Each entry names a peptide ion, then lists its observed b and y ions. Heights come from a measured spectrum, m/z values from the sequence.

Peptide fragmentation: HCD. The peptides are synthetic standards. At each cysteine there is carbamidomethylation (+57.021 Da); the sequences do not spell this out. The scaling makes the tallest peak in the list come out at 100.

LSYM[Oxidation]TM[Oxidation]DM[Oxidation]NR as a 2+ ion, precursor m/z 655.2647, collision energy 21
peak_mz:175.119; i:4; annotation:y1
peak_mz:201.123; i:6; annotation:b2
peak_mz:289.162; i:5; annotation:y2
peak_mz:364.187; i:5; annotation:b3
peak_mz:436.197; i:7; annotation:y3
peak_mz:473.675; i:11; annotation:y7++
peak_mz:511.222; i:13; annotation:b4
peak_mz:551.224; i:11; annotation:y4
peak_mz:555.207; i:100; annotation:y8++
peak_mz:598.723; i:31; annotation:y9++
peak_mz:612.270; i:1; annotation:b5
peak_mz:698.260; i:10; annotation:y5
peak_mz:759.305; i:2; annotation:b6
peak_mz:799.307; i:31; annotation:y6
peak_mz:874.332; i:4; annotation:b7
peak_mz:946.343; i:23; annotation:y7
peak_mz:1109.406; i:7; annotation:y8
peak_mz:1135.410; i:2; annotation:b9
peak_mz:1196.438; i:4; annotation:y9

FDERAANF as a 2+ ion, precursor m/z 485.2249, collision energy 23
peak_mz:166.086; i:100; annotation:y1
peak_mz:263.103; i:28; annotation:b2
peak_mz:280.129; i:23; annotation:y2
peak_mz:402.685; i:33; annotation:b7++
peak_mz:690.321; i:43; annotation:b6
peak_mz:707.347; i:38; annotation:y6
peak_mz:804.363; i:97; annotation:b7
peak_mz:822.374; i:25; annotation:y7

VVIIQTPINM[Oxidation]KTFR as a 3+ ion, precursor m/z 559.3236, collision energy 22
peak_mz:199.144; i:38; annotation:b2
peak_mz:312.228; i:15; annotation:b3
peak_mz:425.312; i:4; annotation:b4
peak_mz:511.776; i:9; annotation:y8++
peak_mz:562.300; i:20; annotation:y9++
peak_mz:626.329; i:40; annotation:y10++
peak_mz:682.871; i:49; annotation:y11++
peak_mz:739.413; i:100; annotation:y12++
peak_mz:788.948; i:6; annotation:y13++
peak_mz:1022.545; i:3; annotation:y8
peak_mz:1123.593; i:1; annotation:y9

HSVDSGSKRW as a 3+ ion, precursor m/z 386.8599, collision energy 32
peak_mz:205.097; i:9; annotation:y1
peak_mz:225.098; i:81; annotation:b2
peak_mz:245.150; i:5; annotation:y3++
peak_mz:288.666; i:32; annotation:y4++
peak_mz:317.177; i:44; annotation:y5++
peak_mz:324.167; i:41; annotation:b3
peak_mz:360.693; i:97; annotation:y6++
peak_mz:361.198; i:70; annotation:y2
peak_mz:418.206; i:27; annotation:y7++
peak_mz:439.194; i:97; annotation:b4
peak_mz:467.741; i:8; annotation:y8++
peak_mz:477.741; i:9; annotation:b9++
peak_mz:489.293; i:53; annotation:y3
peak_mz:511.257; i:18; annotation:y9++
peak_mz:526.226; i:9; annotation:b5
peak_mz:576.325; i:69; annotation:y4
peak_mz:583.247; i:9; annotation:b6
peak_mz:633.347; i:80; annotation:y5
peak_mz:720.379; i:57; annotation:y6
peak_mz:835.406; i:100; annotation:y7

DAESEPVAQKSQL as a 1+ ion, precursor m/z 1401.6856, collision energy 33
peak_mz:187.071; i:6; annotation:b2
peak_mz:260.160; i:5; annotation:y2
peak_mz:316.114; i:21; annotation:b3
peak_mz:347.193; i:5; annotation:y3
peak_mz:403.146; i:12; annotation:b4
peak_mz:475.287; i:78; annotation:y4
peak_mz:532.189; i:23; annotation:b5
peak_mz:603.346; i:41; annotation:y5
peak_mz:629.241; i:11; annotation:b6
peak_mz:674.383; i:64; annotation:y6
peak_mz:728.310; i:15; annotation:b7
peak_mz:799.347; i:23; annotation:b8
peak_mz:870.504; i:100; annotation:y8
peak_mz:927.405; i:18; annotation:b9
peak_mz:999.547; i:4; annotation:y9
peak_mz:1055.500; i:4; annotation:b10
peak_mz:1086.579; i:5; annotation:y10
peak_mz:1142.532; i:26; annotation:b11
peak_mz:1270.591; i:19; annotation:b12
peak_mz:1286.659; i:7; annotation:y12

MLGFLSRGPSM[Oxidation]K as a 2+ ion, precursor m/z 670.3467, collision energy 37
peak_mz:147.113; i:32; annotation:y1
peak_mz:245.132; i:100; annotation:b2
peak_mz:294.148; i:14; annotation:y2
peak_mz:302.153; i:95; annotation:b3
peak_mz:446.239; i:5; annotation:y8++
peak_mz:449.222; i:9; annotation:b4
peak_mz:478.233; i:5; annotation:y4
peak_mz:519.774; i:11; annotation:y9++
peak_mz:535.254; i:14; annotation:y5
peak_mz:548.284; i:20; annotation:y10++
peak_mz:562.306; i:5; annotation:b5
peak_mz:604.826; i:18; annotation:y11++
peak_mz:691.356; i:9; annotation:y6
peak_mz:778.388; i:50; annotation:y7
peak_mz:805.439; i:11; annotation:b7
peak_mz:862.460; i:7; annotation:b8
peak_mz:891.472; i:43; annotation:y8
peak_mz:1038.540; i:11; annotation:y9
peak_mz:1046.545; i:9; annotation:b10
peak_mz:1095.562; i:84; annotation:y10
peak_mz:1193.581; i:5; annotation:b11
peak_mz:1208.646; i:9; annotation:y11

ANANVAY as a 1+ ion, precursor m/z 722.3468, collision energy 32
peak_mz:186.087; i:100; annotation:b2
peak_mz:253.118; i:5; annotation:y2
peak_mz:257.124; i:42; annotation:b3
peak_mz:371.167; i:68; annotation:b4
peak_mz:470.236; i:70; annotation:b5
peak_mz:541.273; i:17; annotation:b6

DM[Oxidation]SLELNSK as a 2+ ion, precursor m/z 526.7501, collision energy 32
peak_mz:147.113; i:9; annotation:y1
peak_mz:234.145; i:33; annotation:y2
peak_mz:263.070; i:56; annotation:b2
peak_mz:348.188; i:32; annotation:y3
peak_mz:350.102; i:18; annotation:b3
peak_mz:461.272; i:38; annotation:y4
peak_mz:463.186; i:1; annotation:b4
peak_mz:469.237; i:3; annotation:y8++
peak_mz:590.314; i:52; annotation:y5
peak_mz:592.228; i:2; annotation:b5
peak_mz:703.398; i:33; annotation:y6
peak_mz:790.430; i:100; annotation:y7

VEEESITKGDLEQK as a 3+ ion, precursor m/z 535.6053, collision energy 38
peak_mz:147.113; i:44; annotation:y1
peak_mz:229.118; i:78; annotation:b2
peak_mz:259.153; i:8; annotation:y4++
peak_mz:275.171; i:42; annotation:y2
peak_mz:358.161; i:8; annotation:b3
peak_mz:404.214; i:15; annotation:y3
peak_mz:409.224; i:11; annotation:y7++
peak_mz:459.748; i:20; annotation:y8++
peak_mz:516.290; i:9; annotation:y9++
peak_mz:517.298; i:39; annotation:y4
peak_mz:559.806; i:22; annotation:y10++
peak_mz:624.328; i:13; annotation:y11++
peak_mz:632.325; i:11; annotation:y5
peak_mz:688.849; i:19; annotation:y12++
peak_mz:689.346; i:100; annotation:y6
peak_mz:753.370; i:15; annotation:y13++
peak_mz:817.441; i:51; annotation:y7
peak_mz:918.489; i:92; annotation:y8
peak_mz:973.484; i:10; annotation:b9
peak_mz:1031.573; i:16; annotation:y9
peak_mz:1118.605; i:28; annotation:y10
peak_mz:1247.648; i:8; annotation:y11

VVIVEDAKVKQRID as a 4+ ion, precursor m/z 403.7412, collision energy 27
peak_mz:199.144; i:14; annotation:b2
peak_mz:312.228; i:3; annotation:b3
peak_mz:319.866; i:6; annotation:y8+++
peak_mz:379.730; i:2; annotation:y6++
peak_mz:403.230; i:5; annotation:y3
peak_mz:434.245; i:6; annotation:y11+++
peak_mz:443.777; i:4; annotation:y7++
peak_mz:471.940; i:6; annotation:y12+++
peak_mz:479.296; i:19; annotation:y8++
peak_mz:531.289; i:5; annotation:y4
peak_mz:536.809; i:19; annotation:y9++
peak_mz:601.330; i:91; annotation:y10++
peak_mz:650.865; i:100; annotation:y11++
peak_mz:659.383; i:9; annotation:y5
peak_mz:707.407; i:7; annotation:y12++
peak_mz:758.452; i:6; annotation:y6
peak_mz:886.547; i:2; annotation:y7